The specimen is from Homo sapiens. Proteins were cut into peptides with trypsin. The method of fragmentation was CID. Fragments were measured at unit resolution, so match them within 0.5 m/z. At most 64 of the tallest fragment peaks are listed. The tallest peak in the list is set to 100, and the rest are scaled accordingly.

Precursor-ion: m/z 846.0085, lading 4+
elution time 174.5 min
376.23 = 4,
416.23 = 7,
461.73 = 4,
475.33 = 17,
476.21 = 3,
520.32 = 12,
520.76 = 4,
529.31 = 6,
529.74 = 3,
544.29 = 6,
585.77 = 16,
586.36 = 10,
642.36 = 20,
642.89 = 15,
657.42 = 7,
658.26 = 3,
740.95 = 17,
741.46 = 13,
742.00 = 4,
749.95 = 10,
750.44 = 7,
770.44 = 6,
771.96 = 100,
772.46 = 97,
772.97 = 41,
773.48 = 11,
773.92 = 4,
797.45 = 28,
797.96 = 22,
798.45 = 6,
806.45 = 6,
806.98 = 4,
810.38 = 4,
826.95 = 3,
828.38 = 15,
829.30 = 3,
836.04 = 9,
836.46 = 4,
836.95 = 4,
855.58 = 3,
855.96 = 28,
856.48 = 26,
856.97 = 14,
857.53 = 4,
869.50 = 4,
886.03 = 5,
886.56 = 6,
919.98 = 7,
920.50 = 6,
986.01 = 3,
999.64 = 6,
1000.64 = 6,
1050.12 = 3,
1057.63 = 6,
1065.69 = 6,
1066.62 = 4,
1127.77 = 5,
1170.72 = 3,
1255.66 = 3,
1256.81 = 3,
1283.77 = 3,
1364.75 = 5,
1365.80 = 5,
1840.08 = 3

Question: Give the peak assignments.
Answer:
mz,ion
376.23,b1
416.23,y4
475.33,b2
476.21,b2 13C
585.77,b9^2+
642.36,b10^2+
657.42,y6
658.26,y6 13C
749.95,b12^2+
770.44,y7
771.96,y15^2+
826.95,y16-H2O^2+
836.04,y16^2+
855.96,b14^2+
869.50,y8
919.98,b15^2+
1057.63,b8
1170.72,b9
1256.81,b22^2+
1283.77,b10

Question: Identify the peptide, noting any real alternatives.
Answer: (+304.21)-AVPPSTTVLLQSLVQPPPVSPVVLIQGAIR
Confidence: confident, 99%